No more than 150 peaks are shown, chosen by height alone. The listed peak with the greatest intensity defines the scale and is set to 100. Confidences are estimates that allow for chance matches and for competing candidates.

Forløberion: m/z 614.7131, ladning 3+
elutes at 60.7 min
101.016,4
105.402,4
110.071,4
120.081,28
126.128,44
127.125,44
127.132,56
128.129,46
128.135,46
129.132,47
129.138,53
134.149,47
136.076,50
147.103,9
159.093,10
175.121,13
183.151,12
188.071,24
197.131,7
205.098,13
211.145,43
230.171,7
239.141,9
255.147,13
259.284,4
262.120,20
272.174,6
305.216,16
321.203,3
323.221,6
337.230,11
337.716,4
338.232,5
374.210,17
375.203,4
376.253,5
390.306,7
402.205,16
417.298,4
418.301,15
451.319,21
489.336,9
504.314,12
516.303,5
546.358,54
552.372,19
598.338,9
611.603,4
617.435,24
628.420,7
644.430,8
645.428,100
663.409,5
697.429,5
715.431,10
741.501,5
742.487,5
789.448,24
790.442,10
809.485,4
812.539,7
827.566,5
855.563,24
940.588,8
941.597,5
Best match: (+304.21)-AAGLGDLGAALLQLVR, probability 0.90
Formula: C76[13C]7H145N21[15N]2O23
Mass error: +6.3 ppm
Matched intensity: 42%
Backbone bonds with an ion: 8 of 15
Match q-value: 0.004
What each peak is:
y(1): 175.121
y(5): 628.420
y(6): 741.501
y(7): 812.539
y(9): 940.588
b(1): 376.253
b(3): 504.314
b(6): 789.448
whole tag: 305.216
reporter: 126.128
reporter: 127.125
reporter: 127.132
reporter: 128.129
reporter: 128.135
reporter: 129.132
reporter: 129.138
reporter: 134.149
y(9) isotope: 941.597

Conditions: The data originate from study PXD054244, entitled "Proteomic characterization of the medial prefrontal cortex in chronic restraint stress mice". The sample under study is from Mus musculus. Conditions of this sample: material: medial prefrontal cortex. Digestion protease: trypsin. The mass spectrometer used for acquisition was Orbitrap Fusion Lumos.